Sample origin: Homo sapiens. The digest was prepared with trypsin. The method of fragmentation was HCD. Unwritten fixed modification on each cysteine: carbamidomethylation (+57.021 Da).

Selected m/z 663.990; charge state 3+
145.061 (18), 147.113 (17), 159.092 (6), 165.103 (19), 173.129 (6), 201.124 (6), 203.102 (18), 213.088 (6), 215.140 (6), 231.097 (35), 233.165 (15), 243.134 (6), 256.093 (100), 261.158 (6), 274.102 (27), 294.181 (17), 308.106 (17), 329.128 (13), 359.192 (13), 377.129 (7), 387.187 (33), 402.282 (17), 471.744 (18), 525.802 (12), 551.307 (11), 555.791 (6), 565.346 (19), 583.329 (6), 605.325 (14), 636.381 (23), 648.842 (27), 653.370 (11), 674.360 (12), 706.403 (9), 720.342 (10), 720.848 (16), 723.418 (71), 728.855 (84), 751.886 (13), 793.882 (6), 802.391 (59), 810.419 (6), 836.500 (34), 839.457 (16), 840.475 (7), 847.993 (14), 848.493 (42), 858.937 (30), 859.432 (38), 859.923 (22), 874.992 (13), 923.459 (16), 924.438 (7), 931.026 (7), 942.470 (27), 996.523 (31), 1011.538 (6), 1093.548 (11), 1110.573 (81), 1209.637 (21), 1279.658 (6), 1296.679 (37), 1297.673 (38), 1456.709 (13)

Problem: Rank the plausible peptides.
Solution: (carb)-TELFCSVNCLSAYRVK (99%)

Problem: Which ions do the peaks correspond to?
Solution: y1 147.113, y3 402.282, y4 565.346, y5 636.381, y6 723.418, y7 836.500, y8 996.523, y9 1110.573, y9++ 555.791, y10 1209.637, y10++ 605.325, y11 1296.679, y11++ 648.842, y12 1456.709, y12++ 728.855, y13++ 802.391, y14++ 858.937, y15++ 923.459, b1 145.061, b2 274.102, b3 387.187, y9-NH3 1093.548, y11-NH3 1279.658, y12-NH3++ 720.342, y13-NH3++ 793.882, b2-H2O 256.093, a3 359.192, internal LS-CO 173.129, internal LS 201.124, internal EL-CO 215.140, internal LF-CO 233.165, internal EL 243.134, internal LF 261.158, internal FC 308.106, y12-NH3++ iso1 720.848, y14++ iso1 859.432, y11 iso1 1297.673

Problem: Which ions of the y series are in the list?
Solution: y1, y3, y4, y5, y6, y7, y8, y9, y10, y11, y12, y13, y14 and y15.

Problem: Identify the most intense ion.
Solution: The identity of the m/z 256.093 peak is b2-H2O: the first 2 residues (TE), charge 1+ after loss of water.